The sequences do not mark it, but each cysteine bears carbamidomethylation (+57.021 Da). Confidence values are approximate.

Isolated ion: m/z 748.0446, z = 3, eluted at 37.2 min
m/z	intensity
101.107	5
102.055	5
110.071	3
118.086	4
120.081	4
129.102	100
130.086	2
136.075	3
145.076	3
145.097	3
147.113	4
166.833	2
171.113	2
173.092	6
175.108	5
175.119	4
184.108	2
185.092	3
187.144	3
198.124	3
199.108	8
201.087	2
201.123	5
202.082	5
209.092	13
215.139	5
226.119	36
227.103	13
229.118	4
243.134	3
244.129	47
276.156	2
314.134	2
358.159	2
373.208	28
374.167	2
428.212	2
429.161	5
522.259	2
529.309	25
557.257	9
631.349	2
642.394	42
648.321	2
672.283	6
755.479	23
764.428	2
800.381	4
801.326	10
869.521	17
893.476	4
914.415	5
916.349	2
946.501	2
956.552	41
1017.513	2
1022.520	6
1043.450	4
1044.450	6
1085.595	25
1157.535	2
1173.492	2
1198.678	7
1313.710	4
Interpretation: KDPSEDKEDIESNLLRPTGV (confident)
Mods: none
Molecular formula: C94H156N26O37
Explained intensity: 66%
Backbone bonds with an ion: 17 of 19
Fragment assignments:
101.107 a1
102.055 immonium E
118.086 y1
171.113 int(PT-28)
175.108 y2
185.092 int(PS)
199.108 int(PT)
201.123 int(DI-28)
202.082 int(SN)
215.139 int(IE-28)
226.119 b2-18
227.103 b2-17
229.118 int(DI)
243.134 int(IE)
244.129 b2
276.156 y3
314.134 int(PSE)
358.159 int(EDI)
373.208 y4
428.212 b4
429.161 int(DPSE)
529.309 y5
557.257 b5
642.394 y6
672.283 b6
755.479 y7
800.381 b7
869.521 y8
956.552 y9
1044.450 b9
1085.595 y10
1157.535 b10
1198.678 y11
1313.710 y12

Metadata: Source organism: Homo sapiens. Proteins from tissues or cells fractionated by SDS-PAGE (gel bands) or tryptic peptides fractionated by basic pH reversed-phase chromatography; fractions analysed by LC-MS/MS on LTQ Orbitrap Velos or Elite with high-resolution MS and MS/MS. Conditions of this sample: clinical group: histologically normal; time: adult; material: B cells; extract: basic reversed-phase peptide fractionation; method: basic reversed-phase fractionation, LTQ Orbitrap Velos; fraction: 20. Fragment ions were generated by HCD.